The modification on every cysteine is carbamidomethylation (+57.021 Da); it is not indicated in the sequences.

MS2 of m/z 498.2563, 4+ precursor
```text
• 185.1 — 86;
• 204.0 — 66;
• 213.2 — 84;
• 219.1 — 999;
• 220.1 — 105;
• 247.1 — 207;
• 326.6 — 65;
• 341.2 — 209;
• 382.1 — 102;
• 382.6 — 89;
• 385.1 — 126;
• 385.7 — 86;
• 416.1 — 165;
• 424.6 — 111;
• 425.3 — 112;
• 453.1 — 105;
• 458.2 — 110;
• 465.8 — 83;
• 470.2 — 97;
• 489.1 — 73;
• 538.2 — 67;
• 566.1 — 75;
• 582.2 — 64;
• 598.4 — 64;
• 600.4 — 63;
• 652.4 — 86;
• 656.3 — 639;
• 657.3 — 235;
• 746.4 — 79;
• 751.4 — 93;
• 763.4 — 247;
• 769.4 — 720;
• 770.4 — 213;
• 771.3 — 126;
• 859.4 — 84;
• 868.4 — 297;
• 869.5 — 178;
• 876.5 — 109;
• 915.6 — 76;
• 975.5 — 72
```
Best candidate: FVYDKNNQLVLGEEHGK (very strong, 99%)
Modifications: none
Formula: C89H136N24O28
Calculated mass: 1988.9956 Da
Cleavages seen: 7 of 16
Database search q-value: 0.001
Measured neutral mass: 1988.996 Da
Stretches of unproven order: F1-V2, Y3-L9, G12-E13, G16-K17
Assigned peaks: 204.0: y2, 219.1: a2, 247.1: b2, 341.2: y3, 382.1: a3, 385.1: y7++, 470.2: y4, 656.3: y6, 657.3: y6 13C, 751.4: y7-H2O, 769.4: y7, 770.4: y7 13C, 868.4: y8, 869.5: y8 13C

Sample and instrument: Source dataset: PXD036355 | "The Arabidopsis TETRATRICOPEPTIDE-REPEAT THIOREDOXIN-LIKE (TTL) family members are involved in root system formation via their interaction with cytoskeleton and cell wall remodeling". This sample is of Arabidopsis thaliana origin. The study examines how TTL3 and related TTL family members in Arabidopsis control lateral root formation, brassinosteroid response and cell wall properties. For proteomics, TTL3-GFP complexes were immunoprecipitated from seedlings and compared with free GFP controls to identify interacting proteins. The sample: material: seedlings (2-week-old); extract: anti-GFP immunoprecipitate. The proteins were cleaved with trypsin. Measured on Orbitrap Fusion. Low-resolution MS/MS; allow 0.5 m/z on fragment masses.